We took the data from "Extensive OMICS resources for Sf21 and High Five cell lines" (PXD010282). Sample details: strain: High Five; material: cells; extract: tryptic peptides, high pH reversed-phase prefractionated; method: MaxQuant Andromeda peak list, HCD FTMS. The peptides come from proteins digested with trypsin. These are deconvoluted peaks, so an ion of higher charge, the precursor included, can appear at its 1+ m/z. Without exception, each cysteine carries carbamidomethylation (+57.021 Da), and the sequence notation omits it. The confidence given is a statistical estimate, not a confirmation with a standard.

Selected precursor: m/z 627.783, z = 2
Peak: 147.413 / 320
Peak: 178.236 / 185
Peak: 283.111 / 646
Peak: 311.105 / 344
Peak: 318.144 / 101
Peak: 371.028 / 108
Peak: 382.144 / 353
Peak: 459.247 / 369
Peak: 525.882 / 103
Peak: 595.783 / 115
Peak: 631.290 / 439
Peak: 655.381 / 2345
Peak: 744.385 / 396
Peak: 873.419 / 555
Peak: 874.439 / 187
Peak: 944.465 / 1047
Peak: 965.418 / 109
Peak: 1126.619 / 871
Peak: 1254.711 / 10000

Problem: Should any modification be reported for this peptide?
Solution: Modified: yes (oxidation on M1).

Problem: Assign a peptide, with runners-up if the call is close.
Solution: {"M[+15.9949]YAEIGDHFR": "99%"}

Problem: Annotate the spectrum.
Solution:
y3: 459.247
y5: 631.290
y6: 744.385
y7: 873.419
y8: 944.465
b2: 311.105
b3: 382.144
b3-CH4SO: 318.144
a2: 283.111
parent-CH4SO++: 595.783

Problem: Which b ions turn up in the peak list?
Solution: b2 and b3.

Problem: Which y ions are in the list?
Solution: y3, y5, y6, y7 and y8.

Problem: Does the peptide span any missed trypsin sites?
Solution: No site was missed.